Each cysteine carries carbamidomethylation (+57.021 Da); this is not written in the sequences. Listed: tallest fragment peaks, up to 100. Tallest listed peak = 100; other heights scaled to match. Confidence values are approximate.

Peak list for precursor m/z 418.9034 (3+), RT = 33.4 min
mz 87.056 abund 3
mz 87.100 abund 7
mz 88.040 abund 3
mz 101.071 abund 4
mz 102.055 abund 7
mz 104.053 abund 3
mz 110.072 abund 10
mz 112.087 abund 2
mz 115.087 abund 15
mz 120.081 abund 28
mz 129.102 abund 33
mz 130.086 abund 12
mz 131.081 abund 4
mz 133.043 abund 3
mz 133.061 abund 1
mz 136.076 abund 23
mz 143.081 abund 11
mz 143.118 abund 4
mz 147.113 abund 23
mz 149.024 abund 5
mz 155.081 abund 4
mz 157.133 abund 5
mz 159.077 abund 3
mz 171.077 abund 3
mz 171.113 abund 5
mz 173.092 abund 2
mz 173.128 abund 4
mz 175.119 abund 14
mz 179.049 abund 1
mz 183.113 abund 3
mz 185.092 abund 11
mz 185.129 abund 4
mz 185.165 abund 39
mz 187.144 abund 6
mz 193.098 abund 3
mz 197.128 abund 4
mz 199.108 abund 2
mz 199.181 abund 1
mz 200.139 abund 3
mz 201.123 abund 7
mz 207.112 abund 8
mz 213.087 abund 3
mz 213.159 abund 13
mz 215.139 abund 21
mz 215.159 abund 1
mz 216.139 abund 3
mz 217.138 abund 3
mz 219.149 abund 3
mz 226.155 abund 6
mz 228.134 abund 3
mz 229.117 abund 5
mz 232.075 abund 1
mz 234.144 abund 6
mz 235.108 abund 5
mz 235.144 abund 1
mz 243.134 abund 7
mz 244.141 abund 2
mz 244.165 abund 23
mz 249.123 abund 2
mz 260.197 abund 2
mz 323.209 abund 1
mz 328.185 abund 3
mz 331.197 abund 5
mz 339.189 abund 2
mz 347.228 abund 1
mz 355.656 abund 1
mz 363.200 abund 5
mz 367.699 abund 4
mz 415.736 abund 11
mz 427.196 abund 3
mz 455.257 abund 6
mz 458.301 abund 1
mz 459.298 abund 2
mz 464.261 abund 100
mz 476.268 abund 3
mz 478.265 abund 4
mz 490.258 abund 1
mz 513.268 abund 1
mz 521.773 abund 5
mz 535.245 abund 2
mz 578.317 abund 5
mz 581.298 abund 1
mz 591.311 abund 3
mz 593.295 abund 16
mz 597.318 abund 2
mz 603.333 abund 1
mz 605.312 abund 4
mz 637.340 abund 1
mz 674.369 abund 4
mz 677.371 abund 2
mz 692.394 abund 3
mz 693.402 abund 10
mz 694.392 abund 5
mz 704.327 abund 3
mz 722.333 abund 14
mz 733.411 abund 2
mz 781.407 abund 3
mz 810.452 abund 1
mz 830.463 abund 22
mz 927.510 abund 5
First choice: VLDNDIPEVIK, probability 85%; alternatively something else, probability 15%
PTMs: none
Backbone bonds with an ion: 5 of 10
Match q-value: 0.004
Protein: Uncharacterized protein (GL50803_00137748, A8B2T3)
Location: 968-978
Organism: Giardia intestinalis
Peaks accounted for: imm(N) 87.056, imm(D) 88.040, imm(E) 102.055, y1-H2O+ 129.102, y1-NH3+ 130.086, y1+ 147.113, a2+ 185.165, b2+ 213.159, y2+ 260.197, b3+ 328.185, y8-H2O++ 455.257, y8++ 464.261, y9++ 521.773, y10++ 578.317, y8+ 927.510

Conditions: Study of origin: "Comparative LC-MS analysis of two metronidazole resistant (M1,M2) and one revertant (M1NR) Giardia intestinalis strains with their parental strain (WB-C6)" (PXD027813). Origin (species): Giardia lamblia ATCC 50803. Sample conditions: material: trophozoite cells; medium: TYI-S-33; strain: WB-C6; genotype: parental, metronidazole sensitive. Peptides were generated by digestion with trypsin. MS2 spectra: HCD, acquired on Q Exactive Plus.